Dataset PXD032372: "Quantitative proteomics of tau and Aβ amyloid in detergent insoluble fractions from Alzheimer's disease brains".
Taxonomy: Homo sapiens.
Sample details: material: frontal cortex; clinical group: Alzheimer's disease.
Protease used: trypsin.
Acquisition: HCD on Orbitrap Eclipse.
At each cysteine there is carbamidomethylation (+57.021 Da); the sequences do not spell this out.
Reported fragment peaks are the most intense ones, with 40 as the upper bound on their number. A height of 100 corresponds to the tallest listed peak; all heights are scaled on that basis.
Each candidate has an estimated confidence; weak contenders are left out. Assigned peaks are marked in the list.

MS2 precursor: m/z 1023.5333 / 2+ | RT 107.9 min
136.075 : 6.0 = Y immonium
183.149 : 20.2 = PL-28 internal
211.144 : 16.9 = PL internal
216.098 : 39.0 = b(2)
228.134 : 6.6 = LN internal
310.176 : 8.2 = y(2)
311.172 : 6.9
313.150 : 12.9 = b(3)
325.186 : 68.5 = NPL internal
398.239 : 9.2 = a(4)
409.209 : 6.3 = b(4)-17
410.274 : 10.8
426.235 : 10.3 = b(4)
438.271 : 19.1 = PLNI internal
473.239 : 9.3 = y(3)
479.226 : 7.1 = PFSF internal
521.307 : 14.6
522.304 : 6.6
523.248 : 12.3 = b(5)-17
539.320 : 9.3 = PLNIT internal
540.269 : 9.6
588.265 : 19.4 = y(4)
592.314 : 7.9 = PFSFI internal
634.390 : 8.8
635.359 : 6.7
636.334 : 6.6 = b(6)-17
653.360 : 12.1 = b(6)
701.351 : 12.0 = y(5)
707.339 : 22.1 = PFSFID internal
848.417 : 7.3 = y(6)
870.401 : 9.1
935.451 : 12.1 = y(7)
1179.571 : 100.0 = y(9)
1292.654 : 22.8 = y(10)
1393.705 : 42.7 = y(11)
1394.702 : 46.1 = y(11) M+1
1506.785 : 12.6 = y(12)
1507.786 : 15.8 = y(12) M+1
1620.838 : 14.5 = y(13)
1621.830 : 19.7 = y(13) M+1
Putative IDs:
* TNPLNITLPFSFIDYYK | firm, 99%
Molecular formula: C99H144N20O27
Bonds covered: 13 of 16
Source protein: Heat shock 70 kDa protein 12A (HSPA12A, O43301)
Measured neutral mass: 2045.052 Da
Order not shown by the fragments: T1-N2, P9-F10, Y16-K17